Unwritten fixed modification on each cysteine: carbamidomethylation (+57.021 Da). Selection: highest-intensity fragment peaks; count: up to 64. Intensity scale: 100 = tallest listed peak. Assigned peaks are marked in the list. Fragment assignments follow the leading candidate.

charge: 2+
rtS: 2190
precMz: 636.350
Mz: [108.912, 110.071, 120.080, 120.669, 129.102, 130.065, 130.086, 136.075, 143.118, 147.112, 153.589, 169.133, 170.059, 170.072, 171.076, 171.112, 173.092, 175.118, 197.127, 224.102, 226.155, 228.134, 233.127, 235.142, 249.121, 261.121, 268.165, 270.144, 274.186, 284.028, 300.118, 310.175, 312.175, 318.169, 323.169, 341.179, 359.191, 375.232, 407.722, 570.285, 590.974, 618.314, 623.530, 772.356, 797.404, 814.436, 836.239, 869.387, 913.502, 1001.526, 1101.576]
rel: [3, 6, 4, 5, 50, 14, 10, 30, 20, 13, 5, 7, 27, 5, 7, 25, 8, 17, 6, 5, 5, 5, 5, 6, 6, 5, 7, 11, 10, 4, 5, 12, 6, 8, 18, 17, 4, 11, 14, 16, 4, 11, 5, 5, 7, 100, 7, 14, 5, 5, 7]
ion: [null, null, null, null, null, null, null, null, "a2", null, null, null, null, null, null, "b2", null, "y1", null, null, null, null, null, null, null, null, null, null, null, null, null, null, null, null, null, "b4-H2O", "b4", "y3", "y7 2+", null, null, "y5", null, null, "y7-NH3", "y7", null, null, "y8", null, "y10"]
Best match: VATSVPVQDSIR (99%)
Calculated monoisotopic mass: 1270.6881 Da
Intensity explained: 39%
Bond coverage: 6 of 11
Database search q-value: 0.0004
Protein match: DNA polymerase, beta-like region (NITMOv2_1891, A0A0K2GBG3)
Protein positions: 5-16
Taxon: Nitrospira moscoviensis

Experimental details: Material from Nitrospira moscoviensis was analysed. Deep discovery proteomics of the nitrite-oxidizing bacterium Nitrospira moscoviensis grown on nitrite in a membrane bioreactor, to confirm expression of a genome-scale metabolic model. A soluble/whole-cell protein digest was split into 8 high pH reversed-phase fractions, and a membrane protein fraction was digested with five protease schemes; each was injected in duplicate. Recorded for this sample: run type: fraction series; strain: M-1; genome: NZ_CP011801.1; material: cells; medium: NOB mineral salts medium with nitrite; setting: membrane bioreactor, steady state; extract: soluble protein fraction, high pH reversed-phase fractionated; fraction: high pH fraction 3. The protease here was trypsin. The peptides were measured on Q Exactive.